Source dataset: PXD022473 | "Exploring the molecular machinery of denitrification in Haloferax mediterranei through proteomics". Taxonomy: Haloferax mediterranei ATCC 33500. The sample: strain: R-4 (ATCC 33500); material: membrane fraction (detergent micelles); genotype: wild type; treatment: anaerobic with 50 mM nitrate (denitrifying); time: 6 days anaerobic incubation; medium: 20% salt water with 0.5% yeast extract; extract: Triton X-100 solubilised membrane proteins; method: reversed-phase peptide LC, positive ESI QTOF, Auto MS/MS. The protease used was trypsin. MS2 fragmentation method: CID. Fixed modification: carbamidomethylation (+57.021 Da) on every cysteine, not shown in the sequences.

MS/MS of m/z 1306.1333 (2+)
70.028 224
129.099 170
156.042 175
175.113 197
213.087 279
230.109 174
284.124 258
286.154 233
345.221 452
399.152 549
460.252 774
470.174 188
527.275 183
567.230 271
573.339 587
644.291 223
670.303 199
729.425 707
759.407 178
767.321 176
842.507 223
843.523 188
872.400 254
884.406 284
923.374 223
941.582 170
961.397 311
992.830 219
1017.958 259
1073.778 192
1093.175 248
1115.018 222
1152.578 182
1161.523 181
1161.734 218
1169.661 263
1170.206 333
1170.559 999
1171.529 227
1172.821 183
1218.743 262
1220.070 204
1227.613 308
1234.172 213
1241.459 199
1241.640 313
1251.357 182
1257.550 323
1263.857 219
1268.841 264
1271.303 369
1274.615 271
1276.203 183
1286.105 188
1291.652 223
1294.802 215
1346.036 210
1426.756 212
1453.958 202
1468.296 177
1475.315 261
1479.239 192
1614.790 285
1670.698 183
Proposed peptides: {"SALPDADDVWDADANNVLGVLN[Deamidated]GLR": "very likely, 90%"}
Mods: deamidation on N22; Error: -1.6 ppm; Explained intensity: 35%; Backbone bonds with an ion: 11 of 24; Protein: Uncharacterized protein (HFX_0482, I3R1V4); Protein positions: 32-56; Taxon: Haloferax mediterranei; Measured neutral mass: 2610.252 Da
Peak labels: y22++ (1170.559); y4 (460.252); y7 (729.425); y5 (573.339); int PDAD (399.152); y3 (345.221); b9 (884.406); y11 (1169.661); int PDA (284.124); y8 (842.507); y14 (1426.756); b7 (670.303); b16 (1670.698); b8-H2O (767.321); y9 (941.582)